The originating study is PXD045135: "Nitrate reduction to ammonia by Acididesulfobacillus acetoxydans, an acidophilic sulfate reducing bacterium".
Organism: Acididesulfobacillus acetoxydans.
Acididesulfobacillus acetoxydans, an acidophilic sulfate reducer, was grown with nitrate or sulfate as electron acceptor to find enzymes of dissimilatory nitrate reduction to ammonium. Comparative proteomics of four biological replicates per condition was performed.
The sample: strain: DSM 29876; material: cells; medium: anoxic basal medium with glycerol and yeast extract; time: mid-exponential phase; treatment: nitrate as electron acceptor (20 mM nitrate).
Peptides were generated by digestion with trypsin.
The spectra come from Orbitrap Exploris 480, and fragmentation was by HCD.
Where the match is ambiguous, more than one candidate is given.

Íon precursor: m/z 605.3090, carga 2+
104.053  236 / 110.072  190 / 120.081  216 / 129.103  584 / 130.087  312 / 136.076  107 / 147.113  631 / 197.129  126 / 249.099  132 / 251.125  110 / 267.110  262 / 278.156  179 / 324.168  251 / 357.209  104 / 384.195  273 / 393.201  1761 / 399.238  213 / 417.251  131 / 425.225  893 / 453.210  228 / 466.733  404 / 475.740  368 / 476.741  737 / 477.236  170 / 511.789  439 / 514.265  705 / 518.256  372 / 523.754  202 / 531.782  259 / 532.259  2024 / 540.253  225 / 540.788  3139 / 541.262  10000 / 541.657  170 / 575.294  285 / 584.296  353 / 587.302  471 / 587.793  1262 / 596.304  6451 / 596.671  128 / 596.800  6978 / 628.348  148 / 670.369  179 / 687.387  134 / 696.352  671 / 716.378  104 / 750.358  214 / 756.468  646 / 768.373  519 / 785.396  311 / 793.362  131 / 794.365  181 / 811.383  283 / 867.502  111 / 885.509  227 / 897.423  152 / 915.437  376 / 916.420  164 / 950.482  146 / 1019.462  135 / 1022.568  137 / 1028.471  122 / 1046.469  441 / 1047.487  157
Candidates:
* ELRDRDFMK - high
Modifications: none; Calculated monoisotopic mass: 1208.5972 Da; Precursor error: +5.2 ppm; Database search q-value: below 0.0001; Residues the ladder does not order: L2-R3
Peak identities:
104.053  236 <imm. M> / 110.072  190 <?> / 120.081  216 <imm. F> / 129.103  584 <y1-H2O> / 130.087  312 <y1-NH3> / 136.076  107 <?> / 147.113  631 <y1> / 197.129  126 <?> / 249.099  132 <?> / 251.125  110 <?> / 267.110  262 <?> / 278.156  179 <y2> / 324.168  251 <?> / 357.209  104 <?> / 384.195  273 <b6-H2O++> / 393.201  1761 <b6++> / 399.238  213 <b3> / 417.251  131 <?> / 425.225  893 <y3> / 453.210  228 <?> / 466.733  404 <b7++> / 475.740  368 <?> / 476.741  737 <?> / 477.236  170 <?> / 511.789  439 <?> / 514.265  705 <b4> / 518.256  372 <?> / 523.754  202 <?> / 531.782  259 <y8-H2O++> / 532.259  2024 <b8++> / 540.253  225 <y4> / 540.788  3139 <y8++> / 541.262  10000 <?> / 541.657  170 <?> / 575.294  285 <?> / 584.296  353 <?> / 587.302  471 <?> / 587.793  1262 <?> / 596.304  6451 <precursor-H2O++> / 596.671  128 <?> / 596.800  6978 <precursor-NH3++> / 628.348  148 <?> / 670.369  179 <b5> / 687.387  134 <?> / 696.352  671 <y5> / 716.378  104 <?> / 750.358  214 <?> / 756.468  646 <?> / 768.373  519 <b6-NH3> / 785.396  311 <b6> / 793.362  131 <?> / 794.365  181 <y6-NH3> / 811.383  283 <y6> / 867.502  111 <?> / 885.509  227 <?> / 897.423  152 <?> / 915.437  376 <b7-NH3> / 916.420  164 <?> / 950.482  146 <?> / 1019.462  135 <?> / 1022.568  137 <?> / 1028.471  122 <?> / 1046.469  441 <b8-NH3> / 1047.487  157 <?>
Likely interfering peptide: SVHEPLQTGLK (2+), giving 324.168 b3, 453.210 b4, 756.468 y7, 885.509 y8, 1022.568 y9